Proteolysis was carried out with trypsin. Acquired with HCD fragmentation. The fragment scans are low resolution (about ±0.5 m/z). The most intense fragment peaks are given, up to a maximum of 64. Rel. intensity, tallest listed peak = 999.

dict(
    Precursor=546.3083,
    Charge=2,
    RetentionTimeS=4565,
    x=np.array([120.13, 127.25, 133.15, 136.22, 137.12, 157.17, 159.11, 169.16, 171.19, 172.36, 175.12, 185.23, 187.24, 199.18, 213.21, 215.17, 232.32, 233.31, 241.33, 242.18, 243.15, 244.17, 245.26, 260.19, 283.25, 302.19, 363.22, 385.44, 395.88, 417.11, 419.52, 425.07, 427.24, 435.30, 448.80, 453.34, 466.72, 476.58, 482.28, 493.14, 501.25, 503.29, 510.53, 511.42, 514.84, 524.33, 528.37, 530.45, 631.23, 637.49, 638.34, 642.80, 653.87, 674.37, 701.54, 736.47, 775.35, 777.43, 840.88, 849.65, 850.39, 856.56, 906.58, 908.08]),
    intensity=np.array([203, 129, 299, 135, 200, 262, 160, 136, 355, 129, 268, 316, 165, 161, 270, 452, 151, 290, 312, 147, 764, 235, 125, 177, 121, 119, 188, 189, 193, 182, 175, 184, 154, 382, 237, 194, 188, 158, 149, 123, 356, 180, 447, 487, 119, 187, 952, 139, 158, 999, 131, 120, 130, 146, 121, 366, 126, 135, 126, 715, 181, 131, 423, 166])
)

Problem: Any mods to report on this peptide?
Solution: No.

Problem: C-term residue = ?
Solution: Arginine, symbol R.

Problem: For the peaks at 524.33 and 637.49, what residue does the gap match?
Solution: The interval measures 113.16 and matches leucine or isoleucine (L/I), residue mass 113.08.

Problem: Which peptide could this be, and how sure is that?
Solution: LELVLAYDR (99%)

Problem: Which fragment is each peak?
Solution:
175.12	y1 +R
453.34	y3 +YD
524.33	y4 +A
637.49	y5 +L
736.47	y6 +V
849.65	y7 +L
243.15	b2 +LE
157.17	y1-H2O
215.17	a2
136.22	imm. Y
638.34	y5 isotope